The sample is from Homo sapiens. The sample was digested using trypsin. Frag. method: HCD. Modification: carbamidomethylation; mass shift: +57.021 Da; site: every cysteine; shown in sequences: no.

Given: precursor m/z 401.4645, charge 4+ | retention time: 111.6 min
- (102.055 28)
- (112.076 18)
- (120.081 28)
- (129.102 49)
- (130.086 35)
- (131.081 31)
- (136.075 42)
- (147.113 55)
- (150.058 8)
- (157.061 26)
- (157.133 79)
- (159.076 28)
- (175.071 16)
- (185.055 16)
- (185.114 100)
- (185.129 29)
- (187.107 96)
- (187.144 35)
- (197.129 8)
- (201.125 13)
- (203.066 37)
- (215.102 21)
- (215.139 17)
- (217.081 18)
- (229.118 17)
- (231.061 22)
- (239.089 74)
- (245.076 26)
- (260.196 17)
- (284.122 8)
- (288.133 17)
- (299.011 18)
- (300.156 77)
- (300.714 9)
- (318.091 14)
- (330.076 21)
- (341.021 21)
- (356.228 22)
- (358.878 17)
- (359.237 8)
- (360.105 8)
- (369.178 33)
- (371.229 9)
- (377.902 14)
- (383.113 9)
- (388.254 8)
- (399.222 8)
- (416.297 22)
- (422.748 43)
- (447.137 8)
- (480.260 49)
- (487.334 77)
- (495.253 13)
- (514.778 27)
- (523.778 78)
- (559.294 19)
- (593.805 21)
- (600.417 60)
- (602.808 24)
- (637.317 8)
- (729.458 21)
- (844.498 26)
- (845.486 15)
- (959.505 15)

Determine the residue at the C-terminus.
K, lysine.

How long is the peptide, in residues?
Peptide length = 15 residues.

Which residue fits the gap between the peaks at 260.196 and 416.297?
They sit 156.101 apart, and that matches arginine (R) (residue mass 156.101).

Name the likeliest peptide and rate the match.
ALDVSASDDEIARLK
Chance of being right: 99%
Close rivals: none found

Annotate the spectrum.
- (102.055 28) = E immonium
- (112.076 18) = ?
- (120.081 28) = ?
- (129.102 49) = y1-H2O
- (130.086 35) = y1-NH3
- (131.081 31) = internal-SA-CO
- (136.075 42) = ?
- (147.113 55) = y1
- (150.058 8) = ?
- (157.061 26) = ?
- (157.133 79) = a2
- (159.076 28) = internal-SA
- (175.071 16) = internal-SD-CO
- (185.055 16) = internal-SD-H2O
- (185.114 100) = ?
- (185.129 29) = b2
- (187.107 96) = internal-VS
- (187.144 35) = ?
- (197.129 8) = ?
- (201.125 13) = internal-LD-CO
- (203.066 37) = internal-SD
- (215.102 21) = internal-DV
- (215.139 17) = ?
- (217.081 18) = internal-DE-CO
- (229.118 17) = internal-LD
- (231.061 22) = internal-DD
- (239.089 74) = ?
- (245.076 26) = internal-DE
- (260.196 17) = y2
- (284.122 8) = ?
- (288.133 17) = ?
- (299.011 18) = ?
- (300.156 77) = b3
- (300.714 9) = y5²⁺
- (318.091 14) = internal-SDD
- (330.076 21) = ?
- (341.021 21) = ?
- (356.228 22) = y6-H2O²⁺
- (358.878 17) = ?
- (359.237 8) = ?
- (360.105 8) = internal-DDE
- (369.178 33) = ?
- (371.229 9) = a4
- (377.902 14) = ?
- (383.113 9) = ?
- (388.254 8) = ?
- (399.222 8) = b4
- (416.297 22) = y3
- (422.748 43) = y7²⁺
- (447.137 8) = internal-SDDE
- (480.260 49) = y8²⁺
- (487.334 77) = y4
- (495.253 13) = ?
- (514.778 27) = y9-H2O²⁺
- (523.778 78) = y9²⁺
- (559.294 19) = y10²⁺
- (593.805 21) = y11-H2O²⁺
- (600.417 60) = y5
- (602.808 24) = y11²⁺
- (637.317 8) = ?
- (729.458 21) = y6
- (844.498 26) = y7
- (845.486 15) = ?
- (959.505 15) = y8

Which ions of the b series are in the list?
b2, b3 and b4.

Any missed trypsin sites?
The peptide has 1, after R13.

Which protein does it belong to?
Acylamino-acid-releasing enzyme (APEH, P13798), residues 181 to 195.